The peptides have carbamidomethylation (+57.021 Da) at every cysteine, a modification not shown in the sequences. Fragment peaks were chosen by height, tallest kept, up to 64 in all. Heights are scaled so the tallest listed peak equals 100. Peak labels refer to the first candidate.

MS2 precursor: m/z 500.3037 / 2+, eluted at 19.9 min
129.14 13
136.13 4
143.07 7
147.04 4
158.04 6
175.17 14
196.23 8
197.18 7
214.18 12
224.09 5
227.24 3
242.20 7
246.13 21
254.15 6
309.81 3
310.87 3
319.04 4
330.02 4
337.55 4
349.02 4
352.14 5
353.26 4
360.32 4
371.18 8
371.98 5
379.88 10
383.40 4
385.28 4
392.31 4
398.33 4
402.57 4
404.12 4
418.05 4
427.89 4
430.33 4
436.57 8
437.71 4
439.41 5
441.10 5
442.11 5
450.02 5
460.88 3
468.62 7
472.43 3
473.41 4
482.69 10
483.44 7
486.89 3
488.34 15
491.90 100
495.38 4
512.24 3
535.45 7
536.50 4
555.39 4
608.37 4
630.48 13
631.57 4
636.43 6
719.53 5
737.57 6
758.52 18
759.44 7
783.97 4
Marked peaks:
mz,ion
175.17,y1 +R
246.13,y2 +A
488.34,y4 +LE
630.48,y5 +K(+14.02)
758.52,y6 +Q
379.88,y6++
242.20,b2 +QI
495.38,b4-NH3
214.18,a2
631.57,y5 13C
759.44,y6 13C
Top candidate: QIQK(+14.02)LEAR
Conf.: about even, 45%
Other possibilities: QLQK(+14.02)LEAR (about even, 45%)
I/L variants: identical fragment masses.
Observed mass: 998.593 Da

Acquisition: Species of origin: Homo sapiens. Sample conditions: material: endomyocardial biopsy, amyloid-rich microdissected area; clinical group: cardiac amyloidosis; extract: S-Trap tryptic digest. The proteins underwent trypsin digestion. Mass spectrometer: Orbitrap Fusion. Fragmentation method: HCD. Expect fragment mass errors of up to 0.5 m/z.